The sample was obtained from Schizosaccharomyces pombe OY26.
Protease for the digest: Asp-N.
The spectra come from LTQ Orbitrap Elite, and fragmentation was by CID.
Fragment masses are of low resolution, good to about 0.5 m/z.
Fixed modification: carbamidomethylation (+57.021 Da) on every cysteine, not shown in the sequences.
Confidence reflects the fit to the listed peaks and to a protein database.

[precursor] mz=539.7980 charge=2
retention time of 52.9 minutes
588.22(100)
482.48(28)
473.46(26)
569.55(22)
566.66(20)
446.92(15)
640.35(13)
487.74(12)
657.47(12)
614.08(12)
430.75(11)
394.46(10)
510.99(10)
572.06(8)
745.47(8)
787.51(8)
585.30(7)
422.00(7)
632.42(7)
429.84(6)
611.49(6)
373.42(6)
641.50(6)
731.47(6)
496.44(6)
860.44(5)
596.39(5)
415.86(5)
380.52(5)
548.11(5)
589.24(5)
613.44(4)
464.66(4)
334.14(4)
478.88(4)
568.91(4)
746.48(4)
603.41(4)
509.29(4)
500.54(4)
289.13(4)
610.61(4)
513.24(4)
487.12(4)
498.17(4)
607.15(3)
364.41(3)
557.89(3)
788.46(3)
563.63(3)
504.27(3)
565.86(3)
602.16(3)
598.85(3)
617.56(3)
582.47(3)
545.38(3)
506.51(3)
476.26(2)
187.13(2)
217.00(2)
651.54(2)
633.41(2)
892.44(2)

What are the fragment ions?
y4 476.26, y5 632.42, y6 745.47, y7 2+ 446.92, y8 2+ 482.48, b2 187.13, b3 334.14, b5 603.41, b6 731.47, b7 860.44, b7 2+ 430.75, y8-H2O 2+ 473.46, b5-H2O 585.30, y5 M+1 633.41, y6 M+1 746.48

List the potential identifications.
* DAFIRKEIS - 99%